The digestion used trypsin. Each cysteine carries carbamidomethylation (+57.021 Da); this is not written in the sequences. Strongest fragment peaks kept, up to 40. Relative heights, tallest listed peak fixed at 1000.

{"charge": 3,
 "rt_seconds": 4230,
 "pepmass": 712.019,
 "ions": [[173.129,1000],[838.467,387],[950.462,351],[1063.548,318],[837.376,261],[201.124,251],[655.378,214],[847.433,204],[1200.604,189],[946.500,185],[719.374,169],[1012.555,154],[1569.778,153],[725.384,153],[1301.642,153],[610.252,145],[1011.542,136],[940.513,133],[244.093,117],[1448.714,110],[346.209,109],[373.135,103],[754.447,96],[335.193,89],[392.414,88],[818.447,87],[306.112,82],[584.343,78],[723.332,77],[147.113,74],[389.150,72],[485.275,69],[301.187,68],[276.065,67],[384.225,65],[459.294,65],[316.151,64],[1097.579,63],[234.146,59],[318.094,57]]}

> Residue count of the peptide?
It contains 18 residues.

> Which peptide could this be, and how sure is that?
SLDQELFTHLINLCDTSK, probability 99%

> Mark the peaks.
147.11 is y1, 173.13 is a2, 201.12 is b2, 234.15 is y2, 244.09 is internal DQ, 276.07 is internal CD, 316.15 is b3, 335.19 is y3, 373.14 is internal DQE, 389.15 is internal LCD, 610.25 is y5, 723.33 is y6, 837.38 is y7, 950.46 is y8, 1063.55 is y9, 1200.60 is y10, 1301.64 is y11, 1448.71 is y12
Apparently also in the isolation window: ITESGGLVSDDIVCDLIAQK [z=3] - 346.21 is y3, 459.29 is y4, 847.43 is y7, 946.50 is y8